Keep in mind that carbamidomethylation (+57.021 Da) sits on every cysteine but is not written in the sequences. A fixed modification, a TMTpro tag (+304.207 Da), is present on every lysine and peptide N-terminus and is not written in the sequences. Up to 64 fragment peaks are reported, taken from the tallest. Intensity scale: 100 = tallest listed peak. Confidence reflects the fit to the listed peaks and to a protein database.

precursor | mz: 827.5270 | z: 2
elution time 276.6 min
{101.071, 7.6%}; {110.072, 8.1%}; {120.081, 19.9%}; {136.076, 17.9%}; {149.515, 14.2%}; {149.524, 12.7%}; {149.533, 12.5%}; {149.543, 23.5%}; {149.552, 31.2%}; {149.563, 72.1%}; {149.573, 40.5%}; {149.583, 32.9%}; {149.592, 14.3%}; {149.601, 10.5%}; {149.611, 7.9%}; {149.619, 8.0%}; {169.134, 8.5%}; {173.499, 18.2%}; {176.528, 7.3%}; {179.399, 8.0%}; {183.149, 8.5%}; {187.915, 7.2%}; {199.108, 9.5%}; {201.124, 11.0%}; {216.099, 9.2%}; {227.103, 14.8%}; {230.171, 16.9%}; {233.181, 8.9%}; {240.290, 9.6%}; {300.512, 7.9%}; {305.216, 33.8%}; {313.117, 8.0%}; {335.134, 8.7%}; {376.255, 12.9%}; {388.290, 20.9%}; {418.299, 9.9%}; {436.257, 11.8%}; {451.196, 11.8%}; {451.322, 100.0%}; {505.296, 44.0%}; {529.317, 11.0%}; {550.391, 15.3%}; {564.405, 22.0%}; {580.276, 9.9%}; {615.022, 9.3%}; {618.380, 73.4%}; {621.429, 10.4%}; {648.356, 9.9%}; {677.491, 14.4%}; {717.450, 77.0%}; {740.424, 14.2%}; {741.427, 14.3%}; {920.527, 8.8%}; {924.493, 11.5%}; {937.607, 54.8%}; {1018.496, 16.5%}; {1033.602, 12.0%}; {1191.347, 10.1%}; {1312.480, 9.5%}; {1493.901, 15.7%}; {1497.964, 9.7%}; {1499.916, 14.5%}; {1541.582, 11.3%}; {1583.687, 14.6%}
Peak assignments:
mz,ion
451.322,y1
564.405,y2
677.491,y3
937.607,y5
376.255,b1
505.296,b2
618.380,b3
717.450,b4
136.076,Imm-Y
305.216,intact tag
Best candidate: AELVPYLLK (99%)
Mods: only the fixed ones; Formula: C67[13C]14H134N12[15N]4O19; Monoisotopic mass: 1653.0362 Da; Share of listed intensity explained: 37%; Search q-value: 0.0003; Protein match: DnaJ heat shock protein family (Hsp40) member C13 (Dnajc13, D4AFX7); Species: Mus musculus; Residues whose order the peaks leave open: P5-Y6

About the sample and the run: The biological material was derived from Mus musculus. Proteolysis: trypsin. Mass spectrometer Orbitrap Fusion, fragmentation HCD.